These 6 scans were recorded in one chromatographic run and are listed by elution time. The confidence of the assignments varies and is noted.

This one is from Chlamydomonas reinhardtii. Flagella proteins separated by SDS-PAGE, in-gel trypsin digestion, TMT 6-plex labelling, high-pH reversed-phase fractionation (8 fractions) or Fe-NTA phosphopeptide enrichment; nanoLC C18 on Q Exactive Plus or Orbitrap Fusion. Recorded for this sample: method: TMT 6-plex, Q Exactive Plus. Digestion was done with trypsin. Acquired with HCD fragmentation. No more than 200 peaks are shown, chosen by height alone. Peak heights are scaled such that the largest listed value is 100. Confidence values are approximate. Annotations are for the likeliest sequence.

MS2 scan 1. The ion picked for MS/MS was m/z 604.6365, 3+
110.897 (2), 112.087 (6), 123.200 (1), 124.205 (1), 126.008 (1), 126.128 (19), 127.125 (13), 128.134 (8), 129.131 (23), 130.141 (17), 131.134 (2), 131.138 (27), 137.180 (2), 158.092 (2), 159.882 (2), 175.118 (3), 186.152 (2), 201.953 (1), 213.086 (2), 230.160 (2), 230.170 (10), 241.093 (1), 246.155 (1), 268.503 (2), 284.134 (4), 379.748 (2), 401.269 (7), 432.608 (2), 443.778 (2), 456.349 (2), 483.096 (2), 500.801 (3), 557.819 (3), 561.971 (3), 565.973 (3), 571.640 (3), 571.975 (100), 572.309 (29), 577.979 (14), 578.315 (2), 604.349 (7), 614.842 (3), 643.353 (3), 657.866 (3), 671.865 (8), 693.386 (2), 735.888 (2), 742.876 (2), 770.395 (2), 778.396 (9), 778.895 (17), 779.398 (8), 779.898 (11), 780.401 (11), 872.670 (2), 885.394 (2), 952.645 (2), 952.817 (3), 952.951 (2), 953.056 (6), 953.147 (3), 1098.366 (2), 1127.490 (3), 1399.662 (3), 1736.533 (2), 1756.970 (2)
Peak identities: 175.118 is y1; 379.748 is b4++; 443.778 is b6++; 500.801 is b8++; 557.819 is b10++; 614.842 is b12++; 643.353 is b13++; 671.865 is b14++; 735.888 is b16++; 158.092 is y1-NH3; 885.394 is y13-H3PO4; 1127.490 is y17-H3PO4; 770.395 is b17-H3PO4++; 571.975 is parent-H3PO4+++; 112.087 is immonium R-NH3; 230.170 is whole tag; 126.128 is reporter ion; 127.125 is reporter ion; 128.134 is reporter ion; 129.131 is reporter ion; 130.141 is reporter ion; 131.134 is reporter ion; 131.138 is reporter ion; 572.309 is parent-H3PO4+++ isotope
Leading candidate: [TMT6plex]-K[TMT6plex]GGGAGGGGGGGGGAGS[Phospho]R [confident, 99%]
Chemical formula: C63[13C]8H121N24[15N]2O27P
Monoisotopic mass: 1810.8841 Da
Matched intensity: 65%
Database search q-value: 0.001
Protein's organism: Chlamydomonas reinhardtii
Residues whose order the peaks leave open: K1-G4, A5-G6, A15-G16

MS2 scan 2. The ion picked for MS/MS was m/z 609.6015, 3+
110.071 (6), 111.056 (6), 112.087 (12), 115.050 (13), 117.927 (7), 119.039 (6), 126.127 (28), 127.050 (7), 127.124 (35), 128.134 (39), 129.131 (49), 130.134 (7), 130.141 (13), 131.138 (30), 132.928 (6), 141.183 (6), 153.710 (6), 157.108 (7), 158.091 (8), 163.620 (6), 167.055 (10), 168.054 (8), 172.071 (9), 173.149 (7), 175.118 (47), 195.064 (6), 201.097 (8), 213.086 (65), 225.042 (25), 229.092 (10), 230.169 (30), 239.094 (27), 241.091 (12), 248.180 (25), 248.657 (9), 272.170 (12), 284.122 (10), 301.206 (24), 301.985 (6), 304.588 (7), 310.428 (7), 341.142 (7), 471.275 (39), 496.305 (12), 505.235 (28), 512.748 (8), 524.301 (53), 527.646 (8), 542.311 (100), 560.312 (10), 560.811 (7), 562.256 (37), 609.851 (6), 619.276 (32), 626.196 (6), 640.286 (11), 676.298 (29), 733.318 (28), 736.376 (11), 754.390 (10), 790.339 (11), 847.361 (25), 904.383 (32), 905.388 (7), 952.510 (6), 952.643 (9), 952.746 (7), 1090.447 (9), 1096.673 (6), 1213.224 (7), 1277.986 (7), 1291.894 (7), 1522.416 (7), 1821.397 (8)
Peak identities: 175.118 is y1; 505.235 is y5; 562.256 is y6; 619.276 is y7; 676.298 is y8; 733.318 is y9; 790.339 is y10; 847.361 is y11; 904.383 is y12; 1090.447 is y14; 301.206 is b1; 640.286 is b4; 157.108 is y1-H2O; 158.091 is y1-NH3; 471.275 is b3-H3PO4; 542.311 is b4-H3PO4; 754.390 is b6-H3PO4; 115.050 is internal GG; 172.071 is internal GGG; 213.086 is internal PD; 229.092 is internal GGGG; 284.122 is internal APD; 341.142 is internal PDAG; 112.087 is immonium R-NH3; 230.169 is whole tag; 126.127 is reporter ion; 127.124 is reporter ion; 128.134 is reporter ion; 129.131 is reporter ion; 130.134 is reporter ion; 130.141 is reporter ion; 131.138 is reporter ion; 905.388 is y12 isotope
Leading candidate: [TMT6plex]-AS[Phospho]TAPDAGGGGGGGGGSER [possible, 55%]; else [TMT6plex]-AST[Phospho]APDAGGGGGGGGGSER [possible, 45%]
The peaks do not settle the modification site.
Protein's organism: Chlamydomonas reinhardtii

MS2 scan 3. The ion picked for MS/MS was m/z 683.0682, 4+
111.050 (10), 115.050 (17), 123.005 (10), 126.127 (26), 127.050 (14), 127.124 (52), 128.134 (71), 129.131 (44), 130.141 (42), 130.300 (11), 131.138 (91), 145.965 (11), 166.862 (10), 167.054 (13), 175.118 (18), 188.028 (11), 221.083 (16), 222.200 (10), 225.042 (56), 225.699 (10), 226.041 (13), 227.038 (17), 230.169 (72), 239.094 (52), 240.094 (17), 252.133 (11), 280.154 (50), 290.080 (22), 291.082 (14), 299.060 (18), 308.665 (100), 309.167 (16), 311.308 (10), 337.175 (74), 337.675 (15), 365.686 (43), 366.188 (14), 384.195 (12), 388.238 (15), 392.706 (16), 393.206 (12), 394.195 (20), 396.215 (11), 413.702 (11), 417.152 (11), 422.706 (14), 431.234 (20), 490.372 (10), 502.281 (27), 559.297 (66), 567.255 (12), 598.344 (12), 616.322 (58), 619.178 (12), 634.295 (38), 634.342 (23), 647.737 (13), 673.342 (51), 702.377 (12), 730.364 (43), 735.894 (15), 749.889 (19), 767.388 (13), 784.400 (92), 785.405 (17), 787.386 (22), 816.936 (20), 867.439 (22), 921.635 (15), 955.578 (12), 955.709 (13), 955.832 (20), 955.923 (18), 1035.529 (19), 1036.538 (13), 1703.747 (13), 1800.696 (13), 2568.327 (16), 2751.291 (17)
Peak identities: 175.118 is y1; 431.234 is y3; 784.400 is y6; 392.706 is y6++; 567.255 is y9++; 388.238 is b2; 502.281 is b4; 559.297 is b5; 616.322 is b6; 673.342 is b7; 730.364 is b8; 787.386 is b9; 384.195 is y6-NH3++; 867.439 is y7-H3PO4; 1035.529 is y9-H3PO4; 749.889 is b16-H3PO4++; 230.169 is whole tag; 126.127 is reporter ion; 127.124 is reporter ion; 128.134 is reporter ion; 129.131 is reporter ion; 130.141 is reporter ion; 131.138 is reporter ion; 393.206 is y6++ isotope; 785.405 is y6 isotope; 1036.538 is y9-H3PO4 isotope
Leading candidate: [TMT6plex]-TGGGGGGGGGGGGGS[Phospho]K[TMT6plex]PAT[Phospho]PQQQQR [confident, 99%]
Chemical formula: C98[13C]8H177N35[15N]2O43P2
Monoisotopic mass: 2728.2485 Da
Matched intensity: 47%
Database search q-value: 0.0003
Protein's organism: Chlamydomonas reinhardtii
Residues whose order the peaks leave open: T1-G2, G10-K16, P17-T19, P20-Q22

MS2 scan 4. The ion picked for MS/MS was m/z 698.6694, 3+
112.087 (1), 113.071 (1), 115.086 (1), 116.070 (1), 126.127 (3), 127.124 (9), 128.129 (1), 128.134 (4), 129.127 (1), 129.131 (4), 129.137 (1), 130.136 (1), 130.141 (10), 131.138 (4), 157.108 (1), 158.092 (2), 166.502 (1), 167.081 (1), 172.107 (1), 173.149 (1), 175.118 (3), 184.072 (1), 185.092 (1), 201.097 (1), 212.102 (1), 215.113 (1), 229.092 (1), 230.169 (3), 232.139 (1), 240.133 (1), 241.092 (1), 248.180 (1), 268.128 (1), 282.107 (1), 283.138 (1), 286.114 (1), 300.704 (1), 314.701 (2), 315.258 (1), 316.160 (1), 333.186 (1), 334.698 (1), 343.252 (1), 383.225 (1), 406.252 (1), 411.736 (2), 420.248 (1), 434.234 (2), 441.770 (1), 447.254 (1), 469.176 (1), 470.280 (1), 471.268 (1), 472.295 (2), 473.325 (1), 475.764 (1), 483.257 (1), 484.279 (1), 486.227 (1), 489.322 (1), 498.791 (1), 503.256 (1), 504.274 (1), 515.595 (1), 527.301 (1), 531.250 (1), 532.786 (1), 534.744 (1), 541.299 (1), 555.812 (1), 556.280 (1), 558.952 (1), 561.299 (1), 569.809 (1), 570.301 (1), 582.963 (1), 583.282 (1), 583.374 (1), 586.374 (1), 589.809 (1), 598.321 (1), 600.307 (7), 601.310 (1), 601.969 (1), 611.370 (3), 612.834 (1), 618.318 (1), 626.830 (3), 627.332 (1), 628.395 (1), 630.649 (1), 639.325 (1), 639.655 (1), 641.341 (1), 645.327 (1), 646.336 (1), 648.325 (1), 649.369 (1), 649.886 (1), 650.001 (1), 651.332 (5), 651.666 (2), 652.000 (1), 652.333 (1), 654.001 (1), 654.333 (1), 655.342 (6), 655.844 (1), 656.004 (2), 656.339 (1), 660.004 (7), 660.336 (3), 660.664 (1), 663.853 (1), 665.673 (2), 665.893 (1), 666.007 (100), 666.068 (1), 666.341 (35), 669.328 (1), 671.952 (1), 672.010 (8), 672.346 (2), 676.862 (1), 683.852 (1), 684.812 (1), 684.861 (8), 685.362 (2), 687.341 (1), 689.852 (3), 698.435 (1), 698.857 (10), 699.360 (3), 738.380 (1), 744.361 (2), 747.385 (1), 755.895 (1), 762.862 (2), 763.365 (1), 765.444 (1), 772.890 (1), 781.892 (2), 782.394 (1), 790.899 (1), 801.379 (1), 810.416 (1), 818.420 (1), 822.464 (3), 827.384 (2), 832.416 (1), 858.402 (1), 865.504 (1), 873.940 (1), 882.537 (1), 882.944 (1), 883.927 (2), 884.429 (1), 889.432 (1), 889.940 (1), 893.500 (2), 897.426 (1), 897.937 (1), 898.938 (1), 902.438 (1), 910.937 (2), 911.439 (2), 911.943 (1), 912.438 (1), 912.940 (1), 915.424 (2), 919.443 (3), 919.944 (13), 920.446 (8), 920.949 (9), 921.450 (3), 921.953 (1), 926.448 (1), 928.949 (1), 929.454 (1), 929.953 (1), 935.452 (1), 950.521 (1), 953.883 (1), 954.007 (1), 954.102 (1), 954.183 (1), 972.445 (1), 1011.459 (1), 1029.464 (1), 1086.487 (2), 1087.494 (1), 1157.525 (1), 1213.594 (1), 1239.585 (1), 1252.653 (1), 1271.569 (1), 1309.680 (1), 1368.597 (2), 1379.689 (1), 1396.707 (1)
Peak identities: 175.118 is y1; 232.139 is y2; 333.186 is y3; 434.234 is y4; 618.318 is y6; 343.252 is b1; 472.295 is b2; 628.395 is b3; 314.701 is b3++; 420.248 is b6++; 484.279 is b8++; 541.299 is b10++; 569.809 is b11++; 598.321 is b12++; 1252.653 is b13; 626.830 is b13++; 1309.680 is b14; 655.342 is b14++; 157.108 is y1-H2O; 158.092 is y1-NH3; 215.113 is y2-NH3; 316.160 is y3-NH3; 503.256 is y5-H2O; 600.307 is y6-H2O; 687.341 is y7-H3PO4; 744.361 is y8-H3PO4; 801.379 is y9-H3PO4; 858.402 is y10-H3PO4; 915.424 is y11-H3PO4; 972.445 is y12-H3PO4; 1029.464 is y13-H3PO4; 1086.487 is y14-H3PO4; 1157.525 is y15-H3PO4; 1271.569 is y17-H3PO4; 684.812 is y18-H3PO4++; 762.862 is y19-H3PO4++; 827.384 is y20-H3PO4++; 611.370 is b3-NH3; 765.444 is b5-NH3; 383.225 is b5-NH3++; 822.464 is b6-NH3; 411.736 is b6-NH3++; 893.500 is b7-NH3; 447.254 is b7-NH3++; 950.521 is b8-NH3; 475.764 is b8-NH3++; 504.274 is b9-NH3++; 532.786 is b10-NH3++; 561.299 is b11-NH3++; 589.809 is b12-NH3++; 689.852 is b15-H3PO4++; 738.380 is b16-H3PO4++; 781.892 is b17-H3PO4++; 832.416 is b18-H3PO4++; 882.944 is b19-H3PO4++; 315.258 is a1; 666.007 is parent-H3PO4+++; 167.081 is internal PS-H2O; 185.092 is internal PS; 212.102 is internal PGG; 229.092 is internal GGGG; 283.138 is internal PGGA; 112.087 is immonium R-NH3; 230.169 is whole tag; 126.127 is reporter ion; 127.124 is reporter ion; 128.129 is reporter ion; 128.134 is reporter ion; 129.127 is reporter ion; 129.131 is reporter ion; 129.137 is reporter ion; 130.136 is reporter ion; 130.141 is reporter ion; 131.138 is reporter ion; 601.310 is y6-H2O isotope; 627.332 is b13++ isotope; 655.844 is b14++ isotope; 666.341 is parent-H3PO4+++ isotope; 763.365 is y19-H3PO4++ isotope; 782.394 is b17-H3PO4++ isotope; 1087.494 is y14-H3PO4 isotope
Leading candidate: [TMT6plex]-LERPGGAGGGGGGGS[Phospho]PSTTGR [confident, 98%]
Chemical formula: C78[13C]4H138N28[15N]O33P
Monoisotopic mass: 2092.9854 Da
Matched intensity: 65%
Protein's organism: Chlamydomonas reinhardtii
Residues whose order the peaks leave open: P4-G6, A7-G8, P16-S17

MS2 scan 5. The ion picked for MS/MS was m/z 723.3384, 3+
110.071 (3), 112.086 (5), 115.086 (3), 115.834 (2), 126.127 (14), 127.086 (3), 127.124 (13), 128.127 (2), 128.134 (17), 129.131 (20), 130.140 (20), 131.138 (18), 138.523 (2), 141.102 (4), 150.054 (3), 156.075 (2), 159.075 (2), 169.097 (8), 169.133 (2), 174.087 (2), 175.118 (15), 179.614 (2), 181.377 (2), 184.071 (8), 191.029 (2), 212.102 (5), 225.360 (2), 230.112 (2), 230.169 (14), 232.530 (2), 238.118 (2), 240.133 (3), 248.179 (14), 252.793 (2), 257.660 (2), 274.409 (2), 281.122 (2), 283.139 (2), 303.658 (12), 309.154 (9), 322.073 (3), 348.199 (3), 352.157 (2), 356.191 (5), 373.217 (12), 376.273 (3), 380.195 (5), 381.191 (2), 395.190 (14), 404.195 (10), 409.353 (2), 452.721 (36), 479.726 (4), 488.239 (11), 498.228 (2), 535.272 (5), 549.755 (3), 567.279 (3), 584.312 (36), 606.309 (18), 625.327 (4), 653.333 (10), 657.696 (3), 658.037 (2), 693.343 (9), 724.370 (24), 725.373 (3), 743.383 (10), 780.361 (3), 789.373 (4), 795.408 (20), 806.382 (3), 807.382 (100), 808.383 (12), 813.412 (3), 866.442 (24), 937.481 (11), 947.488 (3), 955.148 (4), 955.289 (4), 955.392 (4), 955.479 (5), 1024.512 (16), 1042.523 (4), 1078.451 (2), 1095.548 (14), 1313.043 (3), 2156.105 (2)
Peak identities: 175.118 is y1; 373.217 is y3; 584.312 is y5; 535.272 is b3; 606.309 is b4; 693.343 is b5; 807.382 is b6; 356.191 is y3-NH3; 653.333 is y6-H3PO4; 795.408 is y8-H3PO4; 866.442 is y9-H3PO4; 937.481 is y10-H3PO4; 1024.512 is y11-H3PO4; 1095.548 is y12-H3PO4; 743.383 is b6-CH4SO; 789.373 is b6-H2O; 141.102 is internal PA-CO; 159.075 is internal AS; 169.097 is internal PA; 212.102 is internal NP; 230.112 is internal AAS; 240.133 is internal PAA; 283.139 is internal NPA; 309.154 is internal PNP; 112.086 is immonium R-NH3; 230.169 is whole tag; 126.127 is reporter ion; 127.124 is reporter ion; 128.127 is reporter ion; 128.134 is reporter ion; 129.131 is reporter ion; 130.140 is reporter ion; 131.138 is reporter ion; 808.383 is b6 isotope
Leading candidate: [TMT6plex]-TM[Oxidation]GASNPAASAAAAS[Phospho]PNPTR [confident, 99%]
Chemical formula: C82[13C]4H144N26[15N]O34PS
Monoisotopic mass: 2166.9932 Da
Matched intensity: 65%
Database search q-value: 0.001
Protein's organism: Chlamydomonas reinhardtii
Residues whose order the peaks leave open: T1-G3, P7-S15, P16-N17, P18-T19

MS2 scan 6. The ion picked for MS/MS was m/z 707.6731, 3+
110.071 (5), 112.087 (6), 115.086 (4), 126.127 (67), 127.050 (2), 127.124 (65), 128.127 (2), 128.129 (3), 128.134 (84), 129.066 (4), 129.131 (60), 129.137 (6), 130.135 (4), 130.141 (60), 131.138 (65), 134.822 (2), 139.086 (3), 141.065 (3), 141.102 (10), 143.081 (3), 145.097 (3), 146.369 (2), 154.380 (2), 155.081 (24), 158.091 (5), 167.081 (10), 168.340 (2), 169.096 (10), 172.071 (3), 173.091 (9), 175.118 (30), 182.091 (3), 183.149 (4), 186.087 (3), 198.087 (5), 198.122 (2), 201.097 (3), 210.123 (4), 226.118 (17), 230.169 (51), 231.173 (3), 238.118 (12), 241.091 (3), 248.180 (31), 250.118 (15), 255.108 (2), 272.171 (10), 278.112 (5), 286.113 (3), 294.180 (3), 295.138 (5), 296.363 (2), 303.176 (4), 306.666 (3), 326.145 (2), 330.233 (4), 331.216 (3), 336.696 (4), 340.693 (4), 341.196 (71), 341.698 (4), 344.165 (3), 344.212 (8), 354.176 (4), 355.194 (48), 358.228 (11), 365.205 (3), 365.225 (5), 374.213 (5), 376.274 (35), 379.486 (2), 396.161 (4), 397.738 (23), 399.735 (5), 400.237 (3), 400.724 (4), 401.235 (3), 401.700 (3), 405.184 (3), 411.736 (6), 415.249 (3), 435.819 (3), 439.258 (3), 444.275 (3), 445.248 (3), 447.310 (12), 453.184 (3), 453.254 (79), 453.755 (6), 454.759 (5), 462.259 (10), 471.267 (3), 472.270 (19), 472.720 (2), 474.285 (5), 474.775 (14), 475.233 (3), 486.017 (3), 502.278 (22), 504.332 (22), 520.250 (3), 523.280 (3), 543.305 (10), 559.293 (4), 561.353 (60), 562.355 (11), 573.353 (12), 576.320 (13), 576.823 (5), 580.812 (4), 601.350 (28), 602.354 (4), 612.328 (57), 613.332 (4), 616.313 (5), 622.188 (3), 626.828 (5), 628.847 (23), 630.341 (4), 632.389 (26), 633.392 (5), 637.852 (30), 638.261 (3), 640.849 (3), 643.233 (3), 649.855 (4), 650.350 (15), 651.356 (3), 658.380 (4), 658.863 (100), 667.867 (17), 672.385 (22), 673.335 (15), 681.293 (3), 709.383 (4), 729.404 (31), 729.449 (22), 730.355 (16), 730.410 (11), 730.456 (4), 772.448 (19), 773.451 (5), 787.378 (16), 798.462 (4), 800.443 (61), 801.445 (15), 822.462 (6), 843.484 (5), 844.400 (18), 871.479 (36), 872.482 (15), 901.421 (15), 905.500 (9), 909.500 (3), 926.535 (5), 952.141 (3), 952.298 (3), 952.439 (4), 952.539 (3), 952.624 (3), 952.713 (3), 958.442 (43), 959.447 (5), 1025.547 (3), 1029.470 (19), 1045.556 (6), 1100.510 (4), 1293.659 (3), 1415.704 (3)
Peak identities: 175.118 is y1; 303.176 is y3; 374.213 is y4; 445.248 is y5; 559.293 is y7; 616.313 is y8; 673.335 is y9; 730.355 is y10; 787.378 is y11; 844.400 is y12; 901.421 is y13; 958.442 is y14; 1029.470 is y15; 1100.510 is y16; 344.212 is b1; 401.235 is b2; 472.270 is b3; 543.305 is b4; 158.091 is y1-NH3; 612.328 is b5-H3PO4; 709.383 is b6-H3PO4; 822.462 is b7-H3PO4; 1293.659 is b14-H3PO4; 444.275 is a3; 172.071 is internal GGG; 186.087 is internal AGG; 112.087 is immonium R-NH3; 230.169 is whole tag; 126.127 is reporter ion; 127.124 is reporter ion; 128.127 is reporter ion; 128.129 is reporter ion; 128.134 is reporter ion; 129.131 is reporter ion; 129.137 is reporter ion; 130.135 is reporter ion; 130.141 is reporter ion; 131.138 is reporter ion; 231.173 is whole tag isotope; 613.332 is b5-H3PO4 isotope; 959.447 is y14 isotope
Leading candidate: [TMT6plex]-NGAAS[Phospho]PLTAAGGGGGGGGGAAGAR [confident, 99%]
Chemical formula: C79[13C]4H139N29[15N]O33P
Monoisotopic mass: 2119.9963 Da
Matched intensity: 37%
Protein's organism: Chlamydomonas reinhardtii
Residues whose order the peaks leave open: S5-T8, G22-A23